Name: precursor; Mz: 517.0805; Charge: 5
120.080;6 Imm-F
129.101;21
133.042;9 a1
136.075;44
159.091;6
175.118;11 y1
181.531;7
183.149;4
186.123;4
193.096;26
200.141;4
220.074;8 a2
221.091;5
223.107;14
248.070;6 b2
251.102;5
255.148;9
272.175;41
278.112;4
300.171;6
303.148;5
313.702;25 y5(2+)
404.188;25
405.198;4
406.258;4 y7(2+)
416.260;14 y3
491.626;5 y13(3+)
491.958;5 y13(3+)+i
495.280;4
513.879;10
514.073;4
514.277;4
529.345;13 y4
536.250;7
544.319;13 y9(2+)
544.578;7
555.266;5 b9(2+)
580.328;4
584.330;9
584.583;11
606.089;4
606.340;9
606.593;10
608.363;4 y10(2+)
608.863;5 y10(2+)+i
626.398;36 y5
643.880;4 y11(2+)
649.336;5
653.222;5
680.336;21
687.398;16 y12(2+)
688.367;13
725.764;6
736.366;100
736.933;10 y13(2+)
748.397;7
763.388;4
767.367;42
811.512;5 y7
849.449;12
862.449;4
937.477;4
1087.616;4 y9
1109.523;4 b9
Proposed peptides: {"C(cam)SC(cam)SFRVLVVSAKFEGKPLLQR": 0.99}
Mods: carbamidomethylation on C1 and carbamidomethylation on C3 | Elemental formula: C114H189N33O31S2 | Calculated mass: 2580.3669 Da | Error: -0.3 ppm | Matched intensity: 28% | Bonds covered: 11 of 21 | Source protein: BolA-like protein 2 (BOLA2, Q9H3K6) | Residues: 31-52 | Measured neutral mass: 2580.366 Da

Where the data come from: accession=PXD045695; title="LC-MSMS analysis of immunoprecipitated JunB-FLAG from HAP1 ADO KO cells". The sample was taken from Homo sapiens. Sample conditions: strain: HAP1; material: cells; genotype: ADO knockout, transfected with JUNB-FLAG plasmid; health: chronic myelogenous leukemia derived cell line; treatment: non-targeting control siRNA; dose: 25 nM siRNA; medium: IMDM; extract: JUNB-FLAG immunoprecipitation (Flag-Trap), Arg-C digest. Instrument = Orbitrap Eclipse; fragmentation = HCD.